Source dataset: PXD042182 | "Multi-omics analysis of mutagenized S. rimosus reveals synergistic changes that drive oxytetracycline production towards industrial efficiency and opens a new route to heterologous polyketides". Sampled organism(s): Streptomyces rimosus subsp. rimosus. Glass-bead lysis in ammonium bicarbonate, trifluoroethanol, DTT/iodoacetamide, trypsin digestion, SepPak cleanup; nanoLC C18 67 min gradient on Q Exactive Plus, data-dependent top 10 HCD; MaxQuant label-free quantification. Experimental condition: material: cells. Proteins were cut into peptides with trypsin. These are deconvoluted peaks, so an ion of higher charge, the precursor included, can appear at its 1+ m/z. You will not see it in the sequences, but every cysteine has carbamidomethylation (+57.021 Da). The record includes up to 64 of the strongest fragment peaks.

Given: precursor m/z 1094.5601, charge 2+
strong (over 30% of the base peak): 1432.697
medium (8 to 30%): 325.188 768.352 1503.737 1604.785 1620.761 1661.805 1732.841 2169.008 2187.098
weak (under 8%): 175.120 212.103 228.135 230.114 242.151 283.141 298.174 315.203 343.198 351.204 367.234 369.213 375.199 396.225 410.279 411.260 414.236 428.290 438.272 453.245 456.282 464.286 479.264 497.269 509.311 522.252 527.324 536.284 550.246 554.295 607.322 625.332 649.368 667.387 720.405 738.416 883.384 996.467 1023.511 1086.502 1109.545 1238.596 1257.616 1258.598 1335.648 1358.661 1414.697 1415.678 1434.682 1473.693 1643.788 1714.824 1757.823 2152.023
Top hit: LGATIAGTAPPELLDTYEAER
Estimated confidence: 0.99
Lower-ranked matches: none
Formula: C96H154N24O34 | Monoisotopic mass: 2187.1059 Da | Precursor mass error: -0.1 ppm | Backbone bonds with an ion: 15 of 20 | Protein match: Pentachlorophenol 4-monooxygenase (pcpB4, A0ABY3YST9) | Location: 315-335 | Observed mass: 2187.106 Da
Peak labels:
175.12 → y_1
375.20 → y_3
768.35 → y_6
883.38 → y_7
996.47 → y_8
1109.55 → y_9
1238.60 → y_10
1335.65 → y_11
1432.70 → y_12
1503.74 → y_13
1604.79 → y_14
1661.81 → y_15
1732.84 → y_16
242.15 → b_3
343.20 → b_4
456.28 → b_5
527.32 → b_6
1414.70 → y_12-H2O
1415.68 → y_12-NH3
1643.79 → y_15-H2O
1714.82 → y_16-H2O
325.19 → b_4-H2O
438.27 → b_5-H2O
509.31 → b_6-H2O
667.39 → b_8-H2O
738.42 → b_9-H2O
315.20 → a_4
428.29 → a_5
212.10 → internal GAT-H2O
230.11 → internal GAT